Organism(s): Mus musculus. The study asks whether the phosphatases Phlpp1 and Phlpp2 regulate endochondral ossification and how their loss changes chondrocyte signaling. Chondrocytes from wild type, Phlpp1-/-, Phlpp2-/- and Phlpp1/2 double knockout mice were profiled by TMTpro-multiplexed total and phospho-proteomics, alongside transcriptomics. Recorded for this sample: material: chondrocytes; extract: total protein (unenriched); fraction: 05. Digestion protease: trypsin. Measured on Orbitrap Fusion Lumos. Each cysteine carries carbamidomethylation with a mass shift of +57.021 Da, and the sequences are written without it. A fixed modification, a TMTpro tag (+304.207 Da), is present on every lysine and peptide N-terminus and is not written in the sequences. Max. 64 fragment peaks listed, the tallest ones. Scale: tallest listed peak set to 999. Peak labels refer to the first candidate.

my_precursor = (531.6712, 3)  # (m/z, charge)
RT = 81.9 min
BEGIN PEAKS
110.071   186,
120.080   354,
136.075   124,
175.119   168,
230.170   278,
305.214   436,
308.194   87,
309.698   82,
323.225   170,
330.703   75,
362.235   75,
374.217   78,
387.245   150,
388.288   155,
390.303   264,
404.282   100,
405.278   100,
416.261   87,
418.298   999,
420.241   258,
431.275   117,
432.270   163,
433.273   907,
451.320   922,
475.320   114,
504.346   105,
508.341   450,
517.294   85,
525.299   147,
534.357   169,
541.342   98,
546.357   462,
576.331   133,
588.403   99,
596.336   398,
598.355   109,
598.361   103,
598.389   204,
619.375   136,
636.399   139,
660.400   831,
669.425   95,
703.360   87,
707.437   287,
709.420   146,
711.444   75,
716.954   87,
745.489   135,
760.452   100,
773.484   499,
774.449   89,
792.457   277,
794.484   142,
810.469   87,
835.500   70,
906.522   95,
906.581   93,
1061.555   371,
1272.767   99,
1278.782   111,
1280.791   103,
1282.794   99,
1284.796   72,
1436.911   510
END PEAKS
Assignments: y(1) +K = 451.320 | y(2) +G = 508.341 | y(3) +Q = 636.399 | y(4) +A = 707.437 | b(1) +Q = 433.273 | b(2) +L = 546.357 | b(3) +N = 660.400 | b(4) +L = 773.484 | y(3)-NH3 = 619.375 | a(1) = 405.278 | a(4) = 745.489 | intact tag = 305.214
Peptide call: QLNLIAQGK (0.99)
Modified residues: only the fixed ones
Precursor error: +0.7 ppm
Protein's organism: Mus musculus
Measured neutral mass: 1591.992 Da
Residues whose order the peaks leave open: none
Probable co-eluting peptide: GYALTAIM(+15.99)K (3+, m/z 531.32): b(2) = 525.299 | b(3) = 596.336 | y(2) = 598.355 | b(4) = 709.420 | y(3) = 711.444 | b(5) = 810.469